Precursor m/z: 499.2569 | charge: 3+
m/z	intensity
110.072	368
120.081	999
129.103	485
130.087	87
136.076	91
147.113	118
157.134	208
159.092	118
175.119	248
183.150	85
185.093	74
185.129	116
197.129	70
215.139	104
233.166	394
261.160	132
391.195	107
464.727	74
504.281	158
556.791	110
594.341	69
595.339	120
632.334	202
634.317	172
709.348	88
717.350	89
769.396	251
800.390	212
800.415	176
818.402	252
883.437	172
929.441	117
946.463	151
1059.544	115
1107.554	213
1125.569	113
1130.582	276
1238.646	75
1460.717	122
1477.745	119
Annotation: 175.119 (y1), 391.195 (y3), 504.281 (y4), 632.334 (y5), 769.396 (y6), 883.437 (y7), 1125.569 (y9), 1238.646 (y10), 1107.554 (y9-H2O), 709.348 (b6-H2O), 110.072 (immonium H)
Proposed peptide: QELEINHQLSER - 99%
Modifications: none
Formula: C62H102N20O23
Theoretical neutral mass: 1494.7427 Da
Precursor error: +4.1 ppm
Bonds covered: 8 of 11

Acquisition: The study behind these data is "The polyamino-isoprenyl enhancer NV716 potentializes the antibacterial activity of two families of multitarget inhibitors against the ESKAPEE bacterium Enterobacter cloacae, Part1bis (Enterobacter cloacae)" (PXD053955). Source organism: Enterobacter cloacae. Conditions of this sample: strain: ATCC 23355; material: cell lysate; extract: streptavidin enrichment of click-labelled proteins. Cleavage enzyme: trypsin. Data were collected on Q Exactive Plus. Where isotope peaks gave a fragment's charge, it was converted to its singly charged m/z.